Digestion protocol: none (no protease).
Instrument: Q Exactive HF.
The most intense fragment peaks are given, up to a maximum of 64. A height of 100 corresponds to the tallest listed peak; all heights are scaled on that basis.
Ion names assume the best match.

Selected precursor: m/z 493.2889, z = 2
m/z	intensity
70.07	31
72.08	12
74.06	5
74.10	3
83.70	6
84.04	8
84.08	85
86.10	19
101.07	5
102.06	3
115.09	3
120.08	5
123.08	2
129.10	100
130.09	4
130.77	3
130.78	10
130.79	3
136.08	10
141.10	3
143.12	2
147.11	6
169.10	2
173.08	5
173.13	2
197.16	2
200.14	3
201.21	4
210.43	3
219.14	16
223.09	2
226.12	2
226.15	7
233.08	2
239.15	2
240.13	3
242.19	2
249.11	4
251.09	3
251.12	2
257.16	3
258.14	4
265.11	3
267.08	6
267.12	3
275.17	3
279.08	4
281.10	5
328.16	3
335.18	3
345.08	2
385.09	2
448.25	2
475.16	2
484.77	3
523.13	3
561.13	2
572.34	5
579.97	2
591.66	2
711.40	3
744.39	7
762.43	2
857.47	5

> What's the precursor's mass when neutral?
984.563 Da, the result of (m/z minus 1.00728) times 2.

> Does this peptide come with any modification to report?
None to report.

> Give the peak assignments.
147.11 y(1) +K
275.17 y(2) +Q
572.34 y(5) +SPI
744.39 y(7) +GD
857.47 y(8) +L
242.19 b(2) +KL
711.40 b(7)
129.10 y(1)-H2O
130.09 y(1)-NH3
257.16 y(2)-H2O
258.14 y(2)-NH3
335.18 y(6)-H2O^2
484.77 parent-NH3^2
70.07 Imm-P
84.04 Imm-Q-NH3
84.08 Imm-K-NH3
86.10 Imm-L/I
101.07 Imm-Q

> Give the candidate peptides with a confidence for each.
KLGDSPIQK 99%

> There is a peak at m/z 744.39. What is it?
The annotation at m/z 744.39 is y(7), which stands for the last 7 residues (GDSPIQK), charge 1+.

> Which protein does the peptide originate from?
Baculoviral IAP repeat-containing protein 2 (BIRC2, Q13490), residues 94 to 102.

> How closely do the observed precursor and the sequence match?
Computed m/z 493.2875, giving +2.9 ppm error.

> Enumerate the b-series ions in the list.
b2 and b7.